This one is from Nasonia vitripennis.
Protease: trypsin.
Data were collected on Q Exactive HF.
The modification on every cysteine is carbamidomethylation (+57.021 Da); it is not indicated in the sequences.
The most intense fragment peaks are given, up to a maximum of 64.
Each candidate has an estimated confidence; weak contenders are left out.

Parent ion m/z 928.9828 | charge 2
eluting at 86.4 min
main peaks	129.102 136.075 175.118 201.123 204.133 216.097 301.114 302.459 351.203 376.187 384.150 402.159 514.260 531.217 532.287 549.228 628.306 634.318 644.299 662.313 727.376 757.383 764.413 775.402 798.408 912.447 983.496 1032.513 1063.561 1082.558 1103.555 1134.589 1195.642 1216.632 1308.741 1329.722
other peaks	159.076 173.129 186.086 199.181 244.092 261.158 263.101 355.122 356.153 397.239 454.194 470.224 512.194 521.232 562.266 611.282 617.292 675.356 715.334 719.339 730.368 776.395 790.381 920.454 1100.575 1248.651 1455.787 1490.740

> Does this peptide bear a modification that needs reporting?
None to report.

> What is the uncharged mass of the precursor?
Mass (neutral) 1855.951 Da, computed as (m/z − 1.00728) × 2.

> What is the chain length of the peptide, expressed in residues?
18 residues in total.

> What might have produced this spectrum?
TGGADFLIVANAVNYFGK
Reliability: firm, 99%
Other possibilities: none close

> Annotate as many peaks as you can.
204.13 y2, 351.20 y3, 514.26 y4, 628.31 y5, 727.38 y6, 798.41 y7, 912.45 y8, 983.50 y9, 1082.56 y10, 1195.64 y11, 1308.74 y12, 1455.79 y13, 159.08 b2, 216.10 b3, 402.16 b5, 549.23 b6, 662.31 b7, 775.40 b8, 129.10 y1-H2O, 611.28 y5-NH3, 384.15 b5-H2O, 531.22 b6-H2O, 644.30 b7-H2O, 757.38 b8-H2O, 521.23 a6, 634.32 a7, 920.45 parent-NH3^2, 186.09 AN internal, 244.09 GAD internal, 261.16 FL internal, 263.10 DF internal, 301.11 GGAD internal, 376.19 DFL internal, 136.08 immonium Y

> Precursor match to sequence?
Theory gives m/z 928.9807; the error is then +2.3 ppm.

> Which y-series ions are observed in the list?
y2, y3, y4, y5, y6, y7, y8, y9, y10, y11, y12 and y13.

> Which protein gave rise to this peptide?
EndoU domain-containing protein (100123127, A0A7M7TAS4), residues 624 to 641.